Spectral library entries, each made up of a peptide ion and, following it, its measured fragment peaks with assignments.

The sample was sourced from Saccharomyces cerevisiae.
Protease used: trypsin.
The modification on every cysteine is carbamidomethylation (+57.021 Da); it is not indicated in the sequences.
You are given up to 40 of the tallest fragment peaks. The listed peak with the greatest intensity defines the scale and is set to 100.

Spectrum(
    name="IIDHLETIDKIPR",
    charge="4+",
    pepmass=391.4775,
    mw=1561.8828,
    mz=[136.075, 147.112, 149.022, 158.092, 159.091, 167.033, 173.128, 175.118, 187.143, 219.608, 227.629, 228.121, 236.634, 241.628, 253.092, 272.171, 282.106, 284.172, 285.166, 320.170, 327.143, 344.171, 361.198, 366.177, 385.256, 399.210, 430.250, 455.241, 456.229, 472.262, 474.280, 482.246, 500.257, 513.349, 561.314, 585.346, 608.297, 628.374, 674.398, 682.362],
    intensity=[7.6, 5.3, 47.0, 6.0, 12.5, 9.5, 4.7, 29.9, 4.2, 4.6, 12.2, 4.6, 10.5, 5.0, 9.2, 19.9, 5.6, 6.0, 10.8, 4.0, 5.9, 17.0, 20.8, 5.1, 5.2, 28.9, 4.8, 3.8, 4.9, 18.2, 12.6, 14.3, 43.1, 7.1, 100.0, 3.9, 4.0, 8.8, 10.2, 4.2],
    ion=["", "", "", "y1-NH3", "", "", "", "y1", "", "", "", "", "", "", "", "y2", "", "", "", "", "", "", "b6++", "", "y3", "", "", "", "", "", "", "", "", "y4", "", "", "", "y5", "", ""]
)
Certainty: very high

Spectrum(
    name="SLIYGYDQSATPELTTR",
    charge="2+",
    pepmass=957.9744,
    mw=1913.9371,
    mz=[173.128, 175.118, 201.123, 206.199, 227.069, 249.159, 268.005, 276.168, 314.207, 377.213, 403.196, 490.298, 653.658, 716.394, 817.441, 888.477, 905.408, 975.512, 1086.538, 1103.567, 1218.590, 1219.598, 1226.704, 1381.659, 1438.683, 1439.679, 1601.742, 1602.746],
    intensity=[50.6, 19.6, 51.2, 9.2, 8.1, 15.1, 9.5, 11.1, 34.9, 12.1, 13.5, 29.3, 12.1, 90.7, 32.4, 31.2, 11.1, 54.5, 21.1, 48.4, 44.0, 46.6, 12.1, 23.8, 56.3, 100.0, 18.2, 47.0],
    ion=["a2", "y1", "b2", "", "", "", "", "y2", "b3", "y3", "", "y4", "", "y6", "y7", "y8", "", "y9", "y10-NH3", "y10", "y11", "y11 isotope", "", "y12", "y13", "", "y14", ""]
)
Certainty: very high